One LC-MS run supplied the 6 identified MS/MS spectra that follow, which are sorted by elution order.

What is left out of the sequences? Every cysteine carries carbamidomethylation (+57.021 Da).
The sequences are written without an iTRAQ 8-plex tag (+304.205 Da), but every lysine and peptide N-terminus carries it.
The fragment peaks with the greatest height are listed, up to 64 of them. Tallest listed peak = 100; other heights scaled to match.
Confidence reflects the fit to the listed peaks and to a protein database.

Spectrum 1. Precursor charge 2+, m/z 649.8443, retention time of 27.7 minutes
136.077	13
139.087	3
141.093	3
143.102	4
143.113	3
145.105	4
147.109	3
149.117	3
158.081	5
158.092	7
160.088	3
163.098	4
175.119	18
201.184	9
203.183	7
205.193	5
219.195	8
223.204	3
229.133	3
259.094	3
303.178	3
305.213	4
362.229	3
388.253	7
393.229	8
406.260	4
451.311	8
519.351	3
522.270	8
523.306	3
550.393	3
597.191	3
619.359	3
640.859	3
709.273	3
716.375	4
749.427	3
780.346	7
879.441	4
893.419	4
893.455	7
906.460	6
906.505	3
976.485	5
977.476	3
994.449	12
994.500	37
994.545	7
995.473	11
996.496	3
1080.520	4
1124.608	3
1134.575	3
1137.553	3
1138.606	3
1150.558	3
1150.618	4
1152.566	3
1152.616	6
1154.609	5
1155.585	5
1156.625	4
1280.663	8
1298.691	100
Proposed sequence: TLEEEFAR
Estimated confidence: probable
Also possible: none found
PTMs: only the fixed ones
Monoisotopic mass: 1297.6821 Da
Mass error: -6.2 ppm
Bond coverage: 5 of 7
Species: Felis catus
Explained peaks: 158.092: y1-NH3 | 175.119: y1 | 229.133: y2-NH3 | 305.213: intact tag | 393.229: y3 | 406.260: b1 | 519.351: b2 | 522.270: y4 | 780.346: y6 | 893.419: y7 | 906.460: b5 | 1298.691: prec

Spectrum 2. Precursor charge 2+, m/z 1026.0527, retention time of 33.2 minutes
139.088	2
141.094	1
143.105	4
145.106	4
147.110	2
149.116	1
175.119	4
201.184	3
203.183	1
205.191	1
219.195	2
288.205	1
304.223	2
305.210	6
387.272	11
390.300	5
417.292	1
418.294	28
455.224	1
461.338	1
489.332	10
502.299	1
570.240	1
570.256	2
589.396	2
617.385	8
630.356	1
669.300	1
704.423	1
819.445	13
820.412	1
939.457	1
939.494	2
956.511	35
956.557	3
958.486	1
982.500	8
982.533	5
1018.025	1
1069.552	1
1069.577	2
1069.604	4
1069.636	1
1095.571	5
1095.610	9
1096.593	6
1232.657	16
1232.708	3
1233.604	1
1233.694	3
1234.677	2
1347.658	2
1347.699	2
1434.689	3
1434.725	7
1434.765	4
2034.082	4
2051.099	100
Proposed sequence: IAQSDYIPTQQDVLR
Estimated confidence: secure
Also possible: none found
PTMs: only the fixed ones
Monoisotopic mass: 2050.1002 Da
Mass error: -4.5 ppm
Bond coverage: 12 of 14
Species: Felis catus
Explained peaks: 175.119: y1 | 288.205: y2 | 305.210: intact tag | 387.272: y3 | 390.300: a1 | 418.294: b1 | 455.224: int(PTQQ) | 461.338: a2 | 489.332: b2 | 502.299: y4 | 589.396: a3 | 617.385: b3 | 630.356: y5 | 704.423: b4 | 819.445: b5 | 939.494: y8-NH3 | 956.511: y8 | 982.500: b6 | 1069.604: y9 | 1095.610: b7 | 1232.657: y10 | 1347.699: y11 | 1434.725: y12 | 2051.099: prec

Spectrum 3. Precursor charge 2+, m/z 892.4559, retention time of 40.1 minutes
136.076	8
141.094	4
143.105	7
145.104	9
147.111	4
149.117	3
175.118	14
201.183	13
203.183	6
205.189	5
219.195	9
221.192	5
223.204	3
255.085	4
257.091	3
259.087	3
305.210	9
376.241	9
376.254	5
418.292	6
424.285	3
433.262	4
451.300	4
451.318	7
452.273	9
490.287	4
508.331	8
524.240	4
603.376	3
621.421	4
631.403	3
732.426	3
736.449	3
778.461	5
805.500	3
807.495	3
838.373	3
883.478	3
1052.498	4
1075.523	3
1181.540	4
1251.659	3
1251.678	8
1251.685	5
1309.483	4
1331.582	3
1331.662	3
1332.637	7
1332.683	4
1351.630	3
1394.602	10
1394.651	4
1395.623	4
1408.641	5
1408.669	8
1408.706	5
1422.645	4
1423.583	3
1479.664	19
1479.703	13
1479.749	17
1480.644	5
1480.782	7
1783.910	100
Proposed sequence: AGGIETIANEFSDR
Estimated confidence: probable
Also possible: none found
PTMs: only the fixed ones
Monoisotopic mass: 1782.9055 Da
Mass error: -4.6 ppm
Bond coverage: 8 of 13
Species: Felis catus
Explained peaks: 175.118: y1 | 305.210: intact tag | 376.254: b1 | 490.287: b3 | 524.240: y4 | 603.376: b4 | 732.426: b5 | 838.373: y7 | 1052.498: y9 | 1181.540: y10 | 1351.630: y12 | 1408.669: y13 | 1783.910: prec

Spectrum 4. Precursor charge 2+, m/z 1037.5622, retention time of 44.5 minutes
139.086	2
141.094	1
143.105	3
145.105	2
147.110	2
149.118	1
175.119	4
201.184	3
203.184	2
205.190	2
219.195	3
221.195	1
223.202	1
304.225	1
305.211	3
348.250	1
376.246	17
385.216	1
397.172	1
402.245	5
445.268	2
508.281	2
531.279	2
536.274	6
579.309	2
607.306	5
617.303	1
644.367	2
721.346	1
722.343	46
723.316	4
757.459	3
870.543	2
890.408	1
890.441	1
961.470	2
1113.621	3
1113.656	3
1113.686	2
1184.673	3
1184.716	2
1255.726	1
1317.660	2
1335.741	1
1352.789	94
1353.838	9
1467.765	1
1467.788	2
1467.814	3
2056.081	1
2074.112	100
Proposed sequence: ACADPAAGSVILLENLR
Estimated confidence: secure
Also possible: none found
PTMs: only the fixed ones
Monoisotopic mass: 2073.1195 Da
Mass error: -4.7 ppm
Bond coverage: 13 of 16
Species: Felis catus
Explained peaks: 175.119: y1 | 305.211: intact tag | 348.250: a1 | 376.246: b1 | 385.216: y3-NH3 | 402.245: y3 | 508.281: a2 | 531.279: y4 | 536.274: b2 | 607.306: b3 | 644.367: y5 | 722.343: b4 | 757.459: y6 | 870.543: y7 | 890.441: b6 | 961.470: b7 | 1113.656: y10 | 1184.716: y11 | 1255.726: y12 | 1317.660: b11 | 1335.741: y13-NH3 | 1352.789: y13 | 1467.814: y14 | 2074.112: prec

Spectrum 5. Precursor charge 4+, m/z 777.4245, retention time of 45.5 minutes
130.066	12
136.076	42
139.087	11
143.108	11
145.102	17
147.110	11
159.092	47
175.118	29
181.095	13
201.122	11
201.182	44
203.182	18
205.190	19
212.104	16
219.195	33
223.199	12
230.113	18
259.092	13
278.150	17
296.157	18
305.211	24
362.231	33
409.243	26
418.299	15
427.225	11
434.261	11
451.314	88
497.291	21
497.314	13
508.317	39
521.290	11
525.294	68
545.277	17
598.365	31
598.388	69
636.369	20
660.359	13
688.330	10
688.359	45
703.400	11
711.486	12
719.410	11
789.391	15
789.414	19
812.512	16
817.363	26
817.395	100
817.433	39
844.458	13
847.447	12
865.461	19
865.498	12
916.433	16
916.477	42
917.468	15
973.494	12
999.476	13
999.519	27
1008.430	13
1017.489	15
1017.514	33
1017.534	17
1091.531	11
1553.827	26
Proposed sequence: GYYEVTPPTLVQTQVEGGATLFK
Estimated confidence: probable
Also possible: none found
PTMs: only the fixed ones
Monoisotopic mass: 3105.6848 Da
Mass error: -5.1 ppm
Bond coverage: 9 of 22
Species: Felis catus
Explained peaks: 136.076: imm(Y) | 230.113: int(GAT) | 278.150: int(TPP-H2O) | 296.157: int(TPP) | 305.211: intact tag | 362.231: b1 | 409.243: int(PPTL) | 451.314: y1 | 497.291: a2 | 525.294: b2 | 598.388: y2 | 636.369: int(PPTLVQ) | 660.359: a3 | 688.359: b3 | 719.410: y11-NH3++ | 812.512: y4 | 817.395: b4 | 916.477: b5 | 999.519: b6-H2O | 1017.514: b6

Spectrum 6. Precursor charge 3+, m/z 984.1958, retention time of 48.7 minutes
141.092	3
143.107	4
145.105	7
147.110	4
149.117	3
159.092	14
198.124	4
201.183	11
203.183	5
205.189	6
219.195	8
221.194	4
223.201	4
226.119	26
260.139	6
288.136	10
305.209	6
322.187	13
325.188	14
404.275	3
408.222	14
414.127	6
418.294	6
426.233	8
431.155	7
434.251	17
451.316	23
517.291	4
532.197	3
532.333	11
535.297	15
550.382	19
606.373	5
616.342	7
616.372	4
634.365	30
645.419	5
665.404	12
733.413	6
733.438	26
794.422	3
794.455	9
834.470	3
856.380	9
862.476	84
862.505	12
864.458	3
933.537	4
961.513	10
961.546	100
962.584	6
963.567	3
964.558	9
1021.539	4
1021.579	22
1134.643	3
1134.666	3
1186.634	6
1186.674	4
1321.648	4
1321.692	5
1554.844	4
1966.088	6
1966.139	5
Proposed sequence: ETVVEVPQVTWEDIGGLEDVK
Estimated confidence: secure
Also possible: none found
PTMs: only the fixed ones
Monoisotopic mass: 2949.5796 Da
Mass error: -4.8 ppm
Bond coverage: 14 of 20
Species: Felis catus
Explained peaks: 159.092: imm(W) | 198.124: int(PQ-CO) | 226.119: int(PQ) | 305.209: intact tag | 325.188: int(VPQ) | 426.233: int(PQVT) | 431.155: int(WED) | 434.251: b1 | 451.316: y1 | 517.291: b2-H2O | 535.297: b2 | 550.382: y2 | 606.373: a3 | 616.342: y9-H2O++ | 634.365: b3 | 665.404: y3 | 733.438: b4 | 794.455: y4 | 862.476: b5 | 961.546: b6 | 964.558: y6 | 1021.579: y7 | 1134.666: y8 | 1186.674: b8 | 1554.844: b11-H2O

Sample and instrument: The material is from Felis catus. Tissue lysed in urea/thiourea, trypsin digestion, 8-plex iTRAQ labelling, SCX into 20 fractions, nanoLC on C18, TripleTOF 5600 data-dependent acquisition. Proteins were digested with trypsin. Instrument: TripleTOF 5600.